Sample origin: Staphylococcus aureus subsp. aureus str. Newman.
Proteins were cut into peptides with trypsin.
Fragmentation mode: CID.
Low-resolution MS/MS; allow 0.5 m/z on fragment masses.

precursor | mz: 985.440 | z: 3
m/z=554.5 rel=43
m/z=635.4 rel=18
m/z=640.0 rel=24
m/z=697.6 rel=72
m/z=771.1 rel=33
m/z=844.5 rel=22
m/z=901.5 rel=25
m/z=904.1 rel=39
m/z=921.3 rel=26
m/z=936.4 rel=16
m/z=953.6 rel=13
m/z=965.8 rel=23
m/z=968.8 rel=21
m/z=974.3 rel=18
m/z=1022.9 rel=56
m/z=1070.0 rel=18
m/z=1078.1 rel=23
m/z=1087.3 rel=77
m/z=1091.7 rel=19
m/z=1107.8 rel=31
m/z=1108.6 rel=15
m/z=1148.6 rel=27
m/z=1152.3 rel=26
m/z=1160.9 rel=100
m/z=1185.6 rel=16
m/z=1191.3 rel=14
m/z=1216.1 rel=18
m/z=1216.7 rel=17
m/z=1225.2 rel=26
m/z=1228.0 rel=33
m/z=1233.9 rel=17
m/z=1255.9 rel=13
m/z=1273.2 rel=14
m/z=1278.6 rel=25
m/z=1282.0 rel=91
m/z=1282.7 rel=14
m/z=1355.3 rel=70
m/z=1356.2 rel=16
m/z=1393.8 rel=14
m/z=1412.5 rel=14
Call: MNFNQFENQNFFN[+0.9840]GNPSDTFKDLGK, 90%
Modified residues: deamidation on N13 | Molecular formula: C131H184N34O43S | Intensity explained: 68% | Backbone bonds with an ion: 13 of 24 | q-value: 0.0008 | Measured neutral mass: 2953.298 Da | Order not shown by the fragments: N4-Q5, G14-N15, P16-K25
Labelled peaks:
  1107.8 y10
  554.5 y10^2
  1278.6 y12
  640.0 y12^2
  1393.8 y13
  697.6 y13^2
  771.1 y14^2
  844.5 y15^2
  901.5 y16^2
  965.8 y17^2
  1022.9 y18^2
  1087.3 y19^2
  1160.9 y20^2
  1282.0 y22^2
  1355.3 y23^2
  904.1 y23^3
  1412.5 y24^2
  635.4 b5
  1078.1 y19-H2O^2
  1108.6 y10 iso1